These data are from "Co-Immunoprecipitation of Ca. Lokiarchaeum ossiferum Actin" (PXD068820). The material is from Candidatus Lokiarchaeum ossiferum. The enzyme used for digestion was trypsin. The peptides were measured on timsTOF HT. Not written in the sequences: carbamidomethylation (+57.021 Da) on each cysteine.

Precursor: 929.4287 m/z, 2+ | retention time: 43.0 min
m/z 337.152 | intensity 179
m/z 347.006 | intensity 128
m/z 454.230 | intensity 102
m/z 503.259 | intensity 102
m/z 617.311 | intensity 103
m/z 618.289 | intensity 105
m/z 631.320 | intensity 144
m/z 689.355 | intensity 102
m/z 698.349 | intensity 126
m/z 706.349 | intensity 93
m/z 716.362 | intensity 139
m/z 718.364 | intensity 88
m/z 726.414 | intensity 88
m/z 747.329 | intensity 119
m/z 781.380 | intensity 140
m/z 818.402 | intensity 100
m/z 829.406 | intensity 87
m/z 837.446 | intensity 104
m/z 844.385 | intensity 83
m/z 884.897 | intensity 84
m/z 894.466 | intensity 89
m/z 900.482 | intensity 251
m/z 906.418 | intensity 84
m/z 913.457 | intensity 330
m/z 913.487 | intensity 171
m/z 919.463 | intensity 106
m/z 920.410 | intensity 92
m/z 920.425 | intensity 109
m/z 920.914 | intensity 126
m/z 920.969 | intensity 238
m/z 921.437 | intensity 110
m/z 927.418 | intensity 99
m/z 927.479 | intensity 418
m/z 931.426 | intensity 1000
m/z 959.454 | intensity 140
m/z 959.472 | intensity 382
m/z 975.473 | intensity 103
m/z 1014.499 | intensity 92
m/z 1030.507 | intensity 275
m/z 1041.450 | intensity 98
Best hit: AVGQFDVTNVASYEDDK
Confidence in the match: probable, 90%
Next best: none found
Elemental formula: C80H120N20O31
Calculated monoisotopic mass: 1856.8428 Da
Error: +0.0 ppm
Share of listed intensity explained: 12%
Cleavages seen: 4 of 16
From protein: PCI domain-containing protein (NEF87_003698, A0ABY6HV68)
Location: 511-527
Species: Candidatus Lokiarchaeum
Observed mass: 1856.843 Da
Peak annotations:
m/z 337.152 | intensity 179 | annotation ?
m/z 347.006 | intensity 128 | annotation ?
m/z 454.230 | intensity 102 | annotation ?
m/z 503.259 | intensity 102 | annotation b5+
m/z 617.311 | intensity 103 | annotation ?
m/z 618.289 | intensity 105 | annotation b6+
m/z 631.320 | intensity 144 | annotation ?
m/z 689.355 | intensity 102 | annotation ?
m/z 698.349 | intensity 126 | annotation ?
m/z 706.349 | intensity 93 | annotation ?
m/z 716.362 | intensity 139 | annotation ?
m/z 718.364 | intensity 88 | annotation ?
m/z 726.414 | intensity 88 | annotation ?
m/z 747.329 | intensity 119 | annotation ?
m/z 781.380 | intensity 140 | annotation ?
m/z 818.402 | intensity 100 | annotation b8+
m/z 829.406 | intensity 87 | annotation ?
m/z 837.446 | intensity 104 | annotation ?
m/z 844.385 | intensity 83 | annotation y15++
m/z 884.897 | intensity 84 | annotation y16-H2O++
m/z 894.466 | intensity 89 | annotation ?
m/z 900.482 | intensity 251 | annotation ?
m/z 906.418 | intensity 84 | annotation ?
m/z 913.457 | intensity 330 | annotation ?
m/z 913.487 | intensity 171 | annotation ?
m/z 919.463 | intensity 106 | annotation ?
m/z 920.410 | intensity 92 | annotation ?
m/z 920.425 | intensity 109 | annotation precursor-H2O++
m/z 920.914 | intensity 126 | annotation precursor-NH3++
m/z 920.969 | intensity 238 | annotation ?
m/z 921.437 | intensity 110 | annotation ?
m/z 927.418 | intensity 99 | annotation ?
m/z 927.479 | intensity 418 | annotation ?
m/z 931.426 | intensity 1000 | annotation ?
m/z 959.454 | intensity 140 | annotation ?
m/z 959.472 | intensity 382 | annotation ?
m/z 975.473 | intensity 103 | annotation ?
m/z 1014.499 | intensity 92 | annotation b10-NH3+
m/z 1030.507 | intensity 275 | annotation ?
m/z 1041.450 | intensity 98 | annotation ?